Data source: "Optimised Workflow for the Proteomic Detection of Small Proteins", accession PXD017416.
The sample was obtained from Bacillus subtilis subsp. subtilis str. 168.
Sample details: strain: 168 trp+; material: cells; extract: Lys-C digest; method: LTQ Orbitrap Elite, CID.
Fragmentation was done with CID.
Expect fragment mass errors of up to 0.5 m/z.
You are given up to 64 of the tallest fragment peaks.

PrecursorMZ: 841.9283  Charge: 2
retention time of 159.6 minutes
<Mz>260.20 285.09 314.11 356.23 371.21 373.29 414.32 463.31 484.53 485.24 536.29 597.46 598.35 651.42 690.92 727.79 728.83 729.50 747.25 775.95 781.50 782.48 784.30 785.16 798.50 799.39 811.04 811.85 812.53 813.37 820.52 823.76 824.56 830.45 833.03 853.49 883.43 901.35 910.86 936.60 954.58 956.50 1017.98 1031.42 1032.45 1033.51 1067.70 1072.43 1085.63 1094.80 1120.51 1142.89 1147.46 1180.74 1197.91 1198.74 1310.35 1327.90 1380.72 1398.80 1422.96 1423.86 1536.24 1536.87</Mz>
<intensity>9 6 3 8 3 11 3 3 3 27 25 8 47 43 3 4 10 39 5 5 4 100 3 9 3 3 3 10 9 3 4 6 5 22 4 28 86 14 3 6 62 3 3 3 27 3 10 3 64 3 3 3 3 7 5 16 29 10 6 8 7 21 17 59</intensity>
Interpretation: (carb)-AGIAEIMTAMDYLIK
Estimated confidence: 90%
Lower-ranked matches: n/a
Modified residues: carbamylation on the N-terminus; Precursor error: +0.1 ppm; Explained intensity: 82%; Bond coverage: 13 of 14; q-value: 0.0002; Protein match: Peptidase T (pepT, P55179); Location: 145-159; Protein's organism: Bacillus subtilis; Precursor neutral mass: 1681.842 Da
Marked peaks: 260.20 y2+ | 285.09 b3+ | 356.23 b4+ | 373.29 y3+ | 485.24 b5+ | 536.29 y4+ | 598.35 b6+ | 651.42 y5+ | 729.50 b7+ | 782.48 y6+ | 785.16 y14++ | 812.53 b8-H2O+ | 813.37 b8-H2O+ isotope | 830.45 b8+ | 833.03 parent-H2O++ | 853.49 y7+ | 883.43 b9-H2O+ | 901.35 b9+ | 936.60 y8-H2O+ | 954.58 y8+ | 1032.45 b10+ | 1033.51 b10+ isotope | 1067.70 y9-H2O+ | 1085.63 y9+ | 1147.46 b11+ | 1180.74 y10-H2O+ | 1198.74 y10+ | 1327.90 y11+ | 1380.72 y12-H2O+ | 1398.80 y12+ | 1423.86 b13+ | 1536.87 b14+